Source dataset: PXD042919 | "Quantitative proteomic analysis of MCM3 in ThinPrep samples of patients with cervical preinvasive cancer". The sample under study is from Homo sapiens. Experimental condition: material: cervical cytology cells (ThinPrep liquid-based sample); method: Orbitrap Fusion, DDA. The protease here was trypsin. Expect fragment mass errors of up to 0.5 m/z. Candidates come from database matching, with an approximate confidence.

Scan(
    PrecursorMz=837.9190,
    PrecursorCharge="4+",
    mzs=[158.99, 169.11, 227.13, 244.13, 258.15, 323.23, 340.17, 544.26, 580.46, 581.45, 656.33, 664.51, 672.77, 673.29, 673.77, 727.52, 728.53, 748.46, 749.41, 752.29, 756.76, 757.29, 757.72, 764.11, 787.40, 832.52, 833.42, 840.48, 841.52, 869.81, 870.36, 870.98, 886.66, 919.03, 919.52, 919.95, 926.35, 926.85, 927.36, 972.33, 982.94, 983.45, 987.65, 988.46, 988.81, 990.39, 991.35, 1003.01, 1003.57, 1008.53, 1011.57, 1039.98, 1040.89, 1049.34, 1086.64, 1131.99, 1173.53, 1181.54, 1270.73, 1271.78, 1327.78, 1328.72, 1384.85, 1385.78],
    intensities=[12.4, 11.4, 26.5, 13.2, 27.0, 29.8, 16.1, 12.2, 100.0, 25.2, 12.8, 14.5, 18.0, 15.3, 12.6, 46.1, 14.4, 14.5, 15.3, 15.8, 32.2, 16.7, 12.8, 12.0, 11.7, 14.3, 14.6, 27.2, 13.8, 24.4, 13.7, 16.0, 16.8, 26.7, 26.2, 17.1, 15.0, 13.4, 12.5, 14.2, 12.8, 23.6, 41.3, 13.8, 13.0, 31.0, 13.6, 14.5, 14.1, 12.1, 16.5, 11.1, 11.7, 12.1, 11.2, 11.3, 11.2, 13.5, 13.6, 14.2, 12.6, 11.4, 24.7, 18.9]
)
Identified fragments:
- y_2, 244.13
- y_5, 580.46
- y_6, 727.52
- y_7, 840.48
- y_8, 987.65
- y_9, 1086.64
- y_11, 1270.73
- y_12, 1327.78
- y_12^2, 664.51
- y_13, 1384.85
- y_17^2, 919.03
- b_8, 990.39
- b_9^2, 544.26
- b_11^2, 672.77
- b_13^2, 756.76
- b_15^2, 869.81
- b_16^2, 926.35
- b_17^2, 982.94
- b_18^2, 1011.57
- b_19^2, 1039.98
- b_22^2, 1181.54
- b_8-18, 972.33
- b_21^2 or y_21^2, 1131.99
- parent-18^4, 833.42
- y_5 isotope, 581.45
- y_6 isotope, 728.53
- y_7 isotope, 841.52
- y_8 isotope, 988.46
- b_8 isotope, 991.35
- y_12 isotope, 1328.72
- y_13 isotope, 1385.78
ID: SC(+57.02)DKTHTC(+57.02)PPC(+57.02)PAPELLGGPSVFLFPPK(+14.02)PK
Assignment confidence: 80%
Close rivals: none